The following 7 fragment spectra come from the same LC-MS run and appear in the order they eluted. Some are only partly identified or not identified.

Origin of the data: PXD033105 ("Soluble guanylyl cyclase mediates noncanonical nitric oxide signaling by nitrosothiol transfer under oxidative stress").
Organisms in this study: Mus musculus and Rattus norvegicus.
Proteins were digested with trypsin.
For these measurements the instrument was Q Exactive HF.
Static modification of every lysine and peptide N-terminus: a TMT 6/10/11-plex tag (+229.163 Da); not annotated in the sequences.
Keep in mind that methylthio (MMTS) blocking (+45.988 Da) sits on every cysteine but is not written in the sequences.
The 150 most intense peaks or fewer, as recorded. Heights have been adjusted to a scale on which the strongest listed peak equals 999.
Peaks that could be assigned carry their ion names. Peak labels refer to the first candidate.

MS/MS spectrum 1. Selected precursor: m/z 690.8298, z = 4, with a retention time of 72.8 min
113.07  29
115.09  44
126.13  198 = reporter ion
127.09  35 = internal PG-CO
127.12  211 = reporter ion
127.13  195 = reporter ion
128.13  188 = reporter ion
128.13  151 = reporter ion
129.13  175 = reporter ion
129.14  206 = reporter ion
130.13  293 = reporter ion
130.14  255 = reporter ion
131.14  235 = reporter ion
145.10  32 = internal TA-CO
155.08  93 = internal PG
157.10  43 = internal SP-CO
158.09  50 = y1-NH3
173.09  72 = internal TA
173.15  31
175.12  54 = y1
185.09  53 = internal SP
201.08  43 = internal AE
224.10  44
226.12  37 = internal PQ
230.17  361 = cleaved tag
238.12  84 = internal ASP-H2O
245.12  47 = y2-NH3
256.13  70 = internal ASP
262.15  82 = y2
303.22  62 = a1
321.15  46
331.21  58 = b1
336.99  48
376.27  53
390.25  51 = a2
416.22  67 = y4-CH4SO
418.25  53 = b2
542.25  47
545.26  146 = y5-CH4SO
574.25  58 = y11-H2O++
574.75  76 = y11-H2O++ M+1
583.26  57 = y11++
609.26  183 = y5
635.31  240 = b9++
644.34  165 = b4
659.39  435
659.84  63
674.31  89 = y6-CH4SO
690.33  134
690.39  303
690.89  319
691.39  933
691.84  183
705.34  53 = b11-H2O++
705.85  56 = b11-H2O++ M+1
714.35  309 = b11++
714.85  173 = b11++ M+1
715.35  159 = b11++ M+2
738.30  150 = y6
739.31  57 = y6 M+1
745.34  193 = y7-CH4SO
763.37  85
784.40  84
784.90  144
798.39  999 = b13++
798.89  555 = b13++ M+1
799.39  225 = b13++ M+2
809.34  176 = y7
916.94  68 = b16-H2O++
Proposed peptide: TSPEPQREDASPAPGTTAEEAM[Oxidation]SR (confidence 0.90)
Molecular formula: C109[13C]4H183N32[15N]O45S | Monoisotopic mass: 2759.2871 Da | Error: +1.1 ppm | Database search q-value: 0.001 | Neutral mass: 2759.290 Da

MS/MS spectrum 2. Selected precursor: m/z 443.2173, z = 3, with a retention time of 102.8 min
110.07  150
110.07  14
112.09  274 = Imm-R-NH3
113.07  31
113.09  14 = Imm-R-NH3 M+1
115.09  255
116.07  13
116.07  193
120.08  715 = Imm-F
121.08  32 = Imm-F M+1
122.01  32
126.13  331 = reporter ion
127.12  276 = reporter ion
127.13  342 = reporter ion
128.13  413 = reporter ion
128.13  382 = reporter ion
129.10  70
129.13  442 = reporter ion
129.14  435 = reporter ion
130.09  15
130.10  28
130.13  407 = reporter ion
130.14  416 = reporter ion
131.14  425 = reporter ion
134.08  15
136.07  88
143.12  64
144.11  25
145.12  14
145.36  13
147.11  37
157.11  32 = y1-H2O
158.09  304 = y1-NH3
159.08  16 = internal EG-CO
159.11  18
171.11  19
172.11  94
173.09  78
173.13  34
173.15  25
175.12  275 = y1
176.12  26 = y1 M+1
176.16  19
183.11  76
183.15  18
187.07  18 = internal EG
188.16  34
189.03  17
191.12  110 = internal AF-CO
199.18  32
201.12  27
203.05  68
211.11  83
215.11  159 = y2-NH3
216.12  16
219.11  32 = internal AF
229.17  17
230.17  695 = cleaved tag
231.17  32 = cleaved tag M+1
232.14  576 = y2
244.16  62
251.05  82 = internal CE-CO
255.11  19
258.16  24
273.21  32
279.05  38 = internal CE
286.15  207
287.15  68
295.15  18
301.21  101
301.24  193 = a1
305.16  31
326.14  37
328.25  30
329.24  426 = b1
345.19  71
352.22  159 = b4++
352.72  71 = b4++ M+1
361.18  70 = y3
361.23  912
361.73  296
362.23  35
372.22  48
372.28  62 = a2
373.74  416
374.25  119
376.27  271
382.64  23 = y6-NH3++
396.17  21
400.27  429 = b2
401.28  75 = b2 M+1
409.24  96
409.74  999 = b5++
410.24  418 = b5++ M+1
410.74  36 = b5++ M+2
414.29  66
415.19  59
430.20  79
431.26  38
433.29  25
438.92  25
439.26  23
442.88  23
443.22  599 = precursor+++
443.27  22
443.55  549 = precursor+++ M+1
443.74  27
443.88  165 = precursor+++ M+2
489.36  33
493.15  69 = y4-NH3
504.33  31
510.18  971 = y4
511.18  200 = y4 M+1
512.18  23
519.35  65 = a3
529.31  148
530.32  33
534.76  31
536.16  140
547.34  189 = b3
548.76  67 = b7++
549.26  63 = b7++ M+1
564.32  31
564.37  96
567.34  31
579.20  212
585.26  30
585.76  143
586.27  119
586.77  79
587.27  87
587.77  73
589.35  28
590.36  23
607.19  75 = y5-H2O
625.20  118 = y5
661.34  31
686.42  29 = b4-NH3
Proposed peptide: VAFRDCEGR (confidence 0.99)
Molecular formula: C52[13C]4H91N16[15N]O16S2 | Monoisotopic mass: 1326.6376 Da | Error: -5.6 ppm | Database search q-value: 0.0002 | Neutral mass: 1326.630 Da

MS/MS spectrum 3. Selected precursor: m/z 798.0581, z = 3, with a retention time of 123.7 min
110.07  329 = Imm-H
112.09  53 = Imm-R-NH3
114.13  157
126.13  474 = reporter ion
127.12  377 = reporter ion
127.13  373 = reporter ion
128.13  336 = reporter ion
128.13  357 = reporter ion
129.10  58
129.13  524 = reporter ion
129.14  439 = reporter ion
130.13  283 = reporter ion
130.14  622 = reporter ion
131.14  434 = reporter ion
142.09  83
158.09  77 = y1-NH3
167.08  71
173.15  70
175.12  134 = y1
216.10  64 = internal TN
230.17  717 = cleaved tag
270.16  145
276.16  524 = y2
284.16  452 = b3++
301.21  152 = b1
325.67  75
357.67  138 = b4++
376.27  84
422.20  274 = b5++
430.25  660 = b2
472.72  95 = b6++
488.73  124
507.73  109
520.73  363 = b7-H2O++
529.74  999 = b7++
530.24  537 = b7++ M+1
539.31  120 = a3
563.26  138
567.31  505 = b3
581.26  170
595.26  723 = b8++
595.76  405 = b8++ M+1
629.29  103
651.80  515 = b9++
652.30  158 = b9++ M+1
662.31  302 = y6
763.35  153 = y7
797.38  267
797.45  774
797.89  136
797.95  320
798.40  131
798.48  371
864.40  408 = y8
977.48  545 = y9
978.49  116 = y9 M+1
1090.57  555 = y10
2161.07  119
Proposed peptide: AEHM[Oxidation]ETNMLILTTPSSDTR (confidence 0.99)
Molecular formula: C96[13C]4H167N26[15N]O36S2 | Monoisotopic mass: 2391.1613 Da | Error: -3.7 ppm | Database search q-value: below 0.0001 | Neutral mass: 2391.152 Da

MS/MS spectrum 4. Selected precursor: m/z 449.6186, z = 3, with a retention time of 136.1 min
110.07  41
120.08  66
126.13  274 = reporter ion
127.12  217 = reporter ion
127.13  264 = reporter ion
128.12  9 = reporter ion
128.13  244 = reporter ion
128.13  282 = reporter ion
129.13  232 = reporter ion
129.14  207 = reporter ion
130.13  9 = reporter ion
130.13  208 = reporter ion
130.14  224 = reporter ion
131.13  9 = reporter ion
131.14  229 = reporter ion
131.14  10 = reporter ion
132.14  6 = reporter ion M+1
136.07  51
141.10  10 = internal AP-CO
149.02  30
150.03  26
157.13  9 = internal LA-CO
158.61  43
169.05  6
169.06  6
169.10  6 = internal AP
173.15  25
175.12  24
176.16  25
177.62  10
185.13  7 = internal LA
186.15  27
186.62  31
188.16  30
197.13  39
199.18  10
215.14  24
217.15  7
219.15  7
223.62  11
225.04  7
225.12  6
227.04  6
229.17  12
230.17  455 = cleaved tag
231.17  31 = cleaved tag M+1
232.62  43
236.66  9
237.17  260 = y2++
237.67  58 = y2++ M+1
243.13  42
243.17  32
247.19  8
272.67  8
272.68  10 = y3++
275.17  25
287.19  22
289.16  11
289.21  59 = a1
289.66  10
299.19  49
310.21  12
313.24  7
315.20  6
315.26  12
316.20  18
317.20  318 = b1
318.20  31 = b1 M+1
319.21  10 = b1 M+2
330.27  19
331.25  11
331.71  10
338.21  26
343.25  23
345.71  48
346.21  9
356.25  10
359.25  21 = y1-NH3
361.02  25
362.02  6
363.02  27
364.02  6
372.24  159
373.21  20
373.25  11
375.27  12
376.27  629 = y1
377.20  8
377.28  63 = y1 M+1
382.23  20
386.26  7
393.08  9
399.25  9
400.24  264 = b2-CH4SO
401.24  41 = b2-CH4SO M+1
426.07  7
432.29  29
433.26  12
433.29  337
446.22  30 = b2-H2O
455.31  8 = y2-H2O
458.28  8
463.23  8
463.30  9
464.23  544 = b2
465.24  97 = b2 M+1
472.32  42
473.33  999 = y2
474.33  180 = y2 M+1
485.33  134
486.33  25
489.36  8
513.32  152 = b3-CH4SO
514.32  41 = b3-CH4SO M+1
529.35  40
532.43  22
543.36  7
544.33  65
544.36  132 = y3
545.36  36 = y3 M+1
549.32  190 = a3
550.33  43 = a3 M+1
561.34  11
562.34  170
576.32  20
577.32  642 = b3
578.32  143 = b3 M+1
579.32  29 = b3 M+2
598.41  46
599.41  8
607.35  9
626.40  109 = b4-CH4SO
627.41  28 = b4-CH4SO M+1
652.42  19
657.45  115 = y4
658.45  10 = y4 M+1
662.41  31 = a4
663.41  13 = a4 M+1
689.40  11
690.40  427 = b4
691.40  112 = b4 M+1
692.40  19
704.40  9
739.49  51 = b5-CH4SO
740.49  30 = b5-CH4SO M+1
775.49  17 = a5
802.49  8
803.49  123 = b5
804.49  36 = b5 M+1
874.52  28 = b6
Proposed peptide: SM[Oxidation]LLLAPK (confidence 0.99)
Molecular formula: C56[13C]8H113N11[15N]2O15S | Monoisotopic mass: 1345.8409 Da | Error: -5.1 ppm | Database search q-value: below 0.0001 | Neutral mass: 1345.834 Da

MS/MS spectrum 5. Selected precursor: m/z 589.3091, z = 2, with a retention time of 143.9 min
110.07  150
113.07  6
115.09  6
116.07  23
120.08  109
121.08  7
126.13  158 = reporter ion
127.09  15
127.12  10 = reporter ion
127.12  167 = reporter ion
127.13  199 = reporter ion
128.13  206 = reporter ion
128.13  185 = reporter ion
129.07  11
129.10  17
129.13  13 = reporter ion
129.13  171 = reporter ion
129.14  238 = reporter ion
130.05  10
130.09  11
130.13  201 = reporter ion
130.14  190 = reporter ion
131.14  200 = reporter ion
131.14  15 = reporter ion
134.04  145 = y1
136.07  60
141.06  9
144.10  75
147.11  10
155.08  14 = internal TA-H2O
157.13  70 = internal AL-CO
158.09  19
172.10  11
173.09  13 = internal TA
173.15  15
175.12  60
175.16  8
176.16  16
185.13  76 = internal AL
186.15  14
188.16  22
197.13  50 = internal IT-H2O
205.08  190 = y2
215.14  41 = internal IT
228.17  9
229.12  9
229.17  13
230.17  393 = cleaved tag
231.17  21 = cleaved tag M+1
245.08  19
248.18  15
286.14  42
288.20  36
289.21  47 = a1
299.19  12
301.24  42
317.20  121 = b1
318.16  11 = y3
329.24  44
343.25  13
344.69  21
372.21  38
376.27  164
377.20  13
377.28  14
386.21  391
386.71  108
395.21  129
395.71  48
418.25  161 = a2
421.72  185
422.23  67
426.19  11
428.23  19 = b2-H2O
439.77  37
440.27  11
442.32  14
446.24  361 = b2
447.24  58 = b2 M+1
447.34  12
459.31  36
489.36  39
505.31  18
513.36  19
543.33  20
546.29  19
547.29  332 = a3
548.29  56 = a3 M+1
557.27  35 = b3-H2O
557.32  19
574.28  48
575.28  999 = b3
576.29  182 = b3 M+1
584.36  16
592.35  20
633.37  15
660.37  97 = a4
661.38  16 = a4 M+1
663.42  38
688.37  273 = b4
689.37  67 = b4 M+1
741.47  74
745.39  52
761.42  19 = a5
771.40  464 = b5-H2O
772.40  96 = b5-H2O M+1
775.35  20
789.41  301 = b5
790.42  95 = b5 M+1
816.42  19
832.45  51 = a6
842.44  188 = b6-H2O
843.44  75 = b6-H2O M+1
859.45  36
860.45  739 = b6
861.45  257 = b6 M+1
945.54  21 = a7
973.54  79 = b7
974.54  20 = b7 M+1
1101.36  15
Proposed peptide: SEEITALAD (confidence 0.99)
Molecular formula: C47[13C]4H85N10[15N]O20 | Monoisotopic mass: 1176.6077 Da | Error: -3.4 ppm | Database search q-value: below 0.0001 | Taxon: Rattus norvegicus | Neutral mass: 1176.604 Da

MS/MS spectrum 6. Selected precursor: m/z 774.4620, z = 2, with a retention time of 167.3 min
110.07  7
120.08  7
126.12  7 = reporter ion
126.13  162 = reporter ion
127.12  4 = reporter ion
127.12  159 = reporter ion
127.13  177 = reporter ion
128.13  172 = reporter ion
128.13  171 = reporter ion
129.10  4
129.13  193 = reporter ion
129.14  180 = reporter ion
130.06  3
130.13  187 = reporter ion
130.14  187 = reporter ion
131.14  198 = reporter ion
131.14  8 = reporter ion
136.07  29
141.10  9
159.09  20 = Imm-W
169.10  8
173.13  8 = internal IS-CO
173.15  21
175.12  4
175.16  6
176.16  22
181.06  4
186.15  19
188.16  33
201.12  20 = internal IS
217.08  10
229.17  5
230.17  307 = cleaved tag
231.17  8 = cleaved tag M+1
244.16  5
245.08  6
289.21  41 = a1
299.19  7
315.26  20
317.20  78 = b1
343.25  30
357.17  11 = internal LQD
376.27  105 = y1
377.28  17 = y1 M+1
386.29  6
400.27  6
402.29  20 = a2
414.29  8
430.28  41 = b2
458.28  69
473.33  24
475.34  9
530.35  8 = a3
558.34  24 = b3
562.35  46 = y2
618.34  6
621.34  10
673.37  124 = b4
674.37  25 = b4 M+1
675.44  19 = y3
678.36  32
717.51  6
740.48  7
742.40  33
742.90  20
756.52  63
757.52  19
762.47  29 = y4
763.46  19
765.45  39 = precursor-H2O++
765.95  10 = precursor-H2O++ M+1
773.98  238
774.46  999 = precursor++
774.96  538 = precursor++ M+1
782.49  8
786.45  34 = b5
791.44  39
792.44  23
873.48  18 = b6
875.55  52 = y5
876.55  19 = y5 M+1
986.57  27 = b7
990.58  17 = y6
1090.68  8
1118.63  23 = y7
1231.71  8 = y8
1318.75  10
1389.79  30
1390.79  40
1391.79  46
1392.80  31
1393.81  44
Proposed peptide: SLQDISLWK (confidence 0.99)
Molecular formula: C66[13C]8H120N14[15N]2O19 | Monoisotopic mass: 1546.9125 Da | Error: -2.0 ppm | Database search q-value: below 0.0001 | Neutral mass: 1546.909 Da

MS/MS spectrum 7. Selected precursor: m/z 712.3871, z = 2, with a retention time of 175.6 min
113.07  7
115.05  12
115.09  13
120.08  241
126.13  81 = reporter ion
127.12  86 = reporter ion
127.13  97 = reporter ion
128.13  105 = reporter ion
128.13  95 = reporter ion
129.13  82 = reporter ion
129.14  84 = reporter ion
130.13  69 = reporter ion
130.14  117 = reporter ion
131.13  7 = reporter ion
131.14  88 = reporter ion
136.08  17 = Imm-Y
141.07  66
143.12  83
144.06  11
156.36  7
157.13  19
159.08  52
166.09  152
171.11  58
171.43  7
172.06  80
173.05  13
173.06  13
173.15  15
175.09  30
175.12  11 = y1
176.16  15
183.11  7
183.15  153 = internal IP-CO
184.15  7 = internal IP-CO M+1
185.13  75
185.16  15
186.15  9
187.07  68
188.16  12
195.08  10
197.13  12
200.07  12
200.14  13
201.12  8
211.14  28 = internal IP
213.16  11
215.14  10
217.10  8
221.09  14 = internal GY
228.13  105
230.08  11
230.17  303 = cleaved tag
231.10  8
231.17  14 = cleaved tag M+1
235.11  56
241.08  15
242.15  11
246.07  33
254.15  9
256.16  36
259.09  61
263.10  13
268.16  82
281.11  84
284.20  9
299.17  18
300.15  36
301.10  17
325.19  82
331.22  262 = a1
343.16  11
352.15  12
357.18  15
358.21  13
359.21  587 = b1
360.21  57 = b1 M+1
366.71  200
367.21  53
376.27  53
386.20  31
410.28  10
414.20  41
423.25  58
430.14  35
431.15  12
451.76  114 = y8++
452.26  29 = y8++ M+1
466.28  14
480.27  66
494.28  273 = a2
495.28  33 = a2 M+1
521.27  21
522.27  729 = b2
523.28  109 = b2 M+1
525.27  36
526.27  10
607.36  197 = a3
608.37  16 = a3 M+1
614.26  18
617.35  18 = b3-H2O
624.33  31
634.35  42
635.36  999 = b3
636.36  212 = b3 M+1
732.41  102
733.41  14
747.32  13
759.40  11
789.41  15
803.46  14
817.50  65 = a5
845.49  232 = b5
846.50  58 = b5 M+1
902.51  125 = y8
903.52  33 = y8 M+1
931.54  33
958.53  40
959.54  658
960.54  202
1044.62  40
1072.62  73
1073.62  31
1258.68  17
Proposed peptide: EYIIPSPGYR (confidence 0.70) / EYIPISPGYR (confidence 0.10) / other (confidence 0.20)
The peaks leave doubt about the order of one residue pair.
Neutral mass: 1422.760 Da